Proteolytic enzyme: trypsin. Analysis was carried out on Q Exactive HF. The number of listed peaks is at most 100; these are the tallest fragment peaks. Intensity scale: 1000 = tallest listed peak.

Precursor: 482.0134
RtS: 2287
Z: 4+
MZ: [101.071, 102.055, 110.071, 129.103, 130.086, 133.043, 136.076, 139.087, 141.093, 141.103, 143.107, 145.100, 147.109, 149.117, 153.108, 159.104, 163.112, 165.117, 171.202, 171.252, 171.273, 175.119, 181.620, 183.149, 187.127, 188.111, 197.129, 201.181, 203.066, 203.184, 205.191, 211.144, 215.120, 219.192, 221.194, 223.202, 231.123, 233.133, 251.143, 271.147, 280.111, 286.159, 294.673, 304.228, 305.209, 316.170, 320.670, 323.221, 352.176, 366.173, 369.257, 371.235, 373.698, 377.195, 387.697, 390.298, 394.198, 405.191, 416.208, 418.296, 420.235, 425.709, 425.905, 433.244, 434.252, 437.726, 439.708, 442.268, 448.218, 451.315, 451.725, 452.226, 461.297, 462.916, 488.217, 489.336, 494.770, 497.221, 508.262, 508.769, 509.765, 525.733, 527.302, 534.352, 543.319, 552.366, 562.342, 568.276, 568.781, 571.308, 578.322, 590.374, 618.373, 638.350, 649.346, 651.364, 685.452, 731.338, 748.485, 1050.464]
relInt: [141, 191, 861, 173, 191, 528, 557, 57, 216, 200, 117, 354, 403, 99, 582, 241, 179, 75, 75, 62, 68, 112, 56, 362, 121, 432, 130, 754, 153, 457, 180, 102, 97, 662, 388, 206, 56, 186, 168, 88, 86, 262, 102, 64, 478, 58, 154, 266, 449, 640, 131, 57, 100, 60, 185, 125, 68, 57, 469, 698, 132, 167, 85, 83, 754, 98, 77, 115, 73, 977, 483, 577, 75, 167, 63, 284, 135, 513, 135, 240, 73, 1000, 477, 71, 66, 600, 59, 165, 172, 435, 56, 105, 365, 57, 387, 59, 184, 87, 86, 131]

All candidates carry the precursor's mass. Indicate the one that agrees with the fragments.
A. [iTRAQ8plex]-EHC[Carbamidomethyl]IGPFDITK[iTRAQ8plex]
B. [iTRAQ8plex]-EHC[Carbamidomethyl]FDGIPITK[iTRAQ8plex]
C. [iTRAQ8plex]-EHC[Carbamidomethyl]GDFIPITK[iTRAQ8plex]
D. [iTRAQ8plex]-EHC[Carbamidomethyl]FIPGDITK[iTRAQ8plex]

B; [iTRAQ8plex]-EHC[Carbamidomethyl]FDGIPITK[iTRAQ8plex]. The b and y ions that match come to 7 for A, 11 for B, 9 for C and 8 for D.

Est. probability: 0.99
Annotated peaks:
102.055 → E immonium
110.071 → H immonium
133.043 → C(cam) immonium
286.159 → b2 2+
305.209 → intact tag
366.173 → b3 2+
373.698 → y10 4+
434.252 → b1
439.708 → b4 2+
451.315 → y1
488.217 → b5-H2O 2+
497.221 → b5 2+
525.733 → b6 2+
534.352 → y2-H2O
543.319 → a2
552.366 → y2
571.308 → b2
731.338 → b3
1050.464 → b6